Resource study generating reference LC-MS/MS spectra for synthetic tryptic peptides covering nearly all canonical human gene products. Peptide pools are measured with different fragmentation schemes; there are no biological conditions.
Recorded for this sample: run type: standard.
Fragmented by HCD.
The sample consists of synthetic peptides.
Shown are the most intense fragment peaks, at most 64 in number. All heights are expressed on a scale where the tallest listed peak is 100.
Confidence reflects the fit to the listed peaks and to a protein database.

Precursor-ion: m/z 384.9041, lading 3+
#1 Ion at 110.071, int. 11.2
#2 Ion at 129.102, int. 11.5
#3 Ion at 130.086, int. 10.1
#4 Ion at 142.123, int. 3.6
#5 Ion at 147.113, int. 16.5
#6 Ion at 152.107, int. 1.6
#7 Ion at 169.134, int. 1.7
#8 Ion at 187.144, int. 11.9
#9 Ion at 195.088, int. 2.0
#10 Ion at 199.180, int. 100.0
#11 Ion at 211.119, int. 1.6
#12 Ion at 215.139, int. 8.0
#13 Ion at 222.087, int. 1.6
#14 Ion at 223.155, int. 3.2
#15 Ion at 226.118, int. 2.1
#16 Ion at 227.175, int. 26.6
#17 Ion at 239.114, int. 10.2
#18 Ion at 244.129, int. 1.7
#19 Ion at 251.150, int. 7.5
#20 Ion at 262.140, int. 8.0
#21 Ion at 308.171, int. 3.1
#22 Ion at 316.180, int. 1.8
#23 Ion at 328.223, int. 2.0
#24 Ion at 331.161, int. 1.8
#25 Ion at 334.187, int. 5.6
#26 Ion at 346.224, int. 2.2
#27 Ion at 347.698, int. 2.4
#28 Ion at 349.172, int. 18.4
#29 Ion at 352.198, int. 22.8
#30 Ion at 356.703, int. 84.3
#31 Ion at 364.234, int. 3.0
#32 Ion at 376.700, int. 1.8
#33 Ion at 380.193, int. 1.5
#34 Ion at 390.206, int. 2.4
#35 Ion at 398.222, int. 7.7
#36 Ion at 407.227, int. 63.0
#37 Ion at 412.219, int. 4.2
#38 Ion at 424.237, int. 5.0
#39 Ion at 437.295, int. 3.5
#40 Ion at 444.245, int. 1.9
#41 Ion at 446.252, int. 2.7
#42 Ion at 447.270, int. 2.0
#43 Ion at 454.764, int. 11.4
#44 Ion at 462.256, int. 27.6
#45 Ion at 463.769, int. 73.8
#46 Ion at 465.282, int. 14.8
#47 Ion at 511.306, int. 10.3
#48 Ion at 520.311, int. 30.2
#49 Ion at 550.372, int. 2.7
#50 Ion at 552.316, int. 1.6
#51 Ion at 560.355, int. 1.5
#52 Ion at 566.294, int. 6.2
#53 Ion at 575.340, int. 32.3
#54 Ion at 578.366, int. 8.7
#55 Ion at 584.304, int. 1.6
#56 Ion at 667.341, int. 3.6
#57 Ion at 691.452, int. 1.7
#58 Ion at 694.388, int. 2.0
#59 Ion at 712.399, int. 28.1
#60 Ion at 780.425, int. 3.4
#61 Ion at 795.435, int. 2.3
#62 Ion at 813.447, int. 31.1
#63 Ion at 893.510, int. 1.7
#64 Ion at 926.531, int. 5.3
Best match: IILTHLLSDK
How sure: 99%
Modifications: none | Formula: C53H93N13O15 | Theoretical neutral mass: 1151.6914 Da | Cleavages seen: 9 of 9 | Order taken from the database: none
Fragment assignments:
#1 Ion at 110.071, int. 11.2 "immonium H"
#2 Ion at 129.102, int. 11.5 "y1-H2O"
#3 Ion at 130.086, int. 10.1 "y1-NH3"
#4 Ion at 142.123, int. 3.6 "?"
#5 Ion at 147.113, int. 16.5 "y1"
#6 Ion at 152.107, int. 1.6 "?"
#7 Ion at 169.134, int. 1.7 "?"
#8 Ion at 187.144, int. 11.9 "LT-CO internal"
#9 Ion at 195.088, int. 2.0 "?"
#10 Ion at 199.180, int. 100.0 "a2"
#11 Ion at 211.119, int. 1.6 "TH-CO internal"
#12 Ion at 215.139, int. 8.0 "LT internal"
#13 Ion at 222.087, int. 1.6 "?"
#14 Ion at 223.155, int. 3.2 "HL-CO internal"
#15 Ion at 226.118, int. 2.1 "?"
#16 Ion at 227.175, int. 26.6 "b2"
#17 Ion at 239.114, int. 10.2 "TH internal"
#18 Ion at 244.129, int. 1.7 "y2-H2O"
#19 Ion at 251.150, int. 7.5 "HL internal"
#20 Ion at 262.140, int. 8.0 "y2"
#21 Ion at 308.171, int. 3.1 "?"
#22 Ion at 316.180, int. 1.8 "?"
#23 Ion at 328.223, int. 2.0 "ILT internal"
#24 Ion at 331.161, int. 1.8 "y3-H2O"
#25 Ion at 334.187, int. 5.6 "LTH-H2O internal"
#26 Ion at 346.224, int. 2.2 "?"
#27 Ion at 347.698, int. 2.4 "y6-H2O^2"
#28 Ion at 349.172, int. 18.4 "y3"
#29 Ion at 352.198, int. 22.8 "LTH internal"
#30 Ion at 356.703, int. 84.3 "y6^2"
#31 Ion at 364.234, int. 3.0 "HLL internal"
#32 Ion at 376.700, int. 1.8 "?"
#33 Ion at 380.193, int. 1.5 "?"
#34 Ion at 390.206, int. 2.4 "?"
#35 Ion at 398.222, int. 7.7 "y7-H2O^2"
#36 Ion at 407.227, int. 63.0 "y7^2"
#37 Ion at 412.219, int. 4.2 "?"
#38 Ion at 424.237, int. 5.0 "?"
#39 Ion at 437.295, int. 3.5 "?"
#40 Ion at 444.245, int. 1.9 "y4-H2O"
#41 Ion at 446.252, int. 2.7 "?"
#42 Ion at 447.270, int. 2.0 "?"
#43 Ion at 454.764, int. 11.4 "y8-H2O^2"
#44 Ion at 462.256, int. 27.6 "y4"
#45 Ion at 463.769, int. 73.8 "y8^2"
#46 Ion at 465.282, int. 14.8 "ILTH internal"
#47 Ion at 511.306, int. 10.3 "y9-H2O^2"
#48 Ion at 520.311, int. 30.2 "y9^2"
#49 Ion at 550.372, int. 2.7 "a5"
#50 Ion at 552.316, int. 1.6 "?"
#51 Ion at 560.355, int. 1.5 "b5-H2O"
#52 Ion at 566.294, int. 6.2 "?"
#53 Ion at 575.340, int. 32.3 "y5"
#54 Ion at 578.366, int. 8.7 "b5"
#55 Ion at 584.304, int. 1.6 "?"
#56 Ion at 667.341, int. 3.6 "?"
#57 Ion at 691.452, int. 1.7 "b6"
#58 Ion at 694.388, int. 2.0 "y6-H2O"
#59 Ion at 712.399, int. 28.1 "y6"
#60 Ion at 780.425, int. 3.4 "?"
#61 Ion at 795.435, int. 2.3 "y7-H2O"
#62 Ion at 813.447, int. 31.1 "y7"
#63 Ion at 893.510, int. 1.7 "?"
#64 Ion at 926.531, int. 5.3 "y8"